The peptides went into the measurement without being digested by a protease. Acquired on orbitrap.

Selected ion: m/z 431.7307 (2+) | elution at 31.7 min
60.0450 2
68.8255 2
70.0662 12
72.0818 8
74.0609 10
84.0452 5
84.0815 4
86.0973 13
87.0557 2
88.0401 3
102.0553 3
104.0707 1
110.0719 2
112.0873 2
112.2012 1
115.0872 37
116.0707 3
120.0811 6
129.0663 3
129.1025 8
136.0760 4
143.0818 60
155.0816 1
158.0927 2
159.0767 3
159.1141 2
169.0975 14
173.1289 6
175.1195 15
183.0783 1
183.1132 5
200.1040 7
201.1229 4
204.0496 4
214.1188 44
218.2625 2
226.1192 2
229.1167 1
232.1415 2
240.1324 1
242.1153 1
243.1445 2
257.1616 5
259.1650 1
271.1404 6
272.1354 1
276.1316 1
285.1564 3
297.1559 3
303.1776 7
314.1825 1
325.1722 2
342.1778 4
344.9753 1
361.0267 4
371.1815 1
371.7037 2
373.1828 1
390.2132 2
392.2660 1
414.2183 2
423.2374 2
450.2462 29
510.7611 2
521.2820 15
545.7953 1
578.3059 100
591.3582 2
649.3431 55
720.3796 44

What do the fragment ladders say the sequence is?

The precursor ion at m/z 431.7307 carries charge 2+, so its neutral mass is 861.447 Da.

y ions in order from the C-terminus, measured from water plus a proton (19.018):
y1 175.1195: +156.1017 = R
y2 232.1415: +57.0220 = G
y3 303.1776: +71.0361 = A
y4 450.2462: +147.0686 = F
y5 521.2820: +71.0358 = A
y6 578.3059: +57.0239 = G
y7 649.3431: +71.0372 = A
y8 720.3796: +71.0365 = A
The last y ion falls 142.07 short of MH+, which corresponds to possibly A + A

Starting from a proton (1.007), the b series reads from the N-terminus:
b2 143.0818: +142.0745 = possibly A + A
b3 214.1188: +71.0370 = A
b4 285.1564: +71.0376 = A
b5 342.1778: +57.0214 = G

What the steps support is [gap 142.0745]AAGAFAGR; they leave the rest open.

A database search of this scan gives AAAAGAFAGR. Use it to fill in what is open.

142.0745 Da is AA, whose residues add up to 142.074.
Peptide mass: 861.446 Da (calculated).

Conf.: 99%
Identified fragments: 578.31 = y6, 143.08 = b2, 649.34 = y7, 214.12 = b3, 720.38 = y8, 115.09 = a2, 450.25 = y4, 521.28 = y5, 175.12 = y1, 303.18 = y3, 200.10 = int(AAG), 120.08 = Imm-F, 271.14 = int(AAAG), 257.16 = a4, 342.18 = b5, 285.16 = b4, 129.07 = int(AG), 158.09 = y1-NH3, 232.14 = y2, 112.09 = Imm-R-NH3, 325.17 = y7++, 314.18 = a5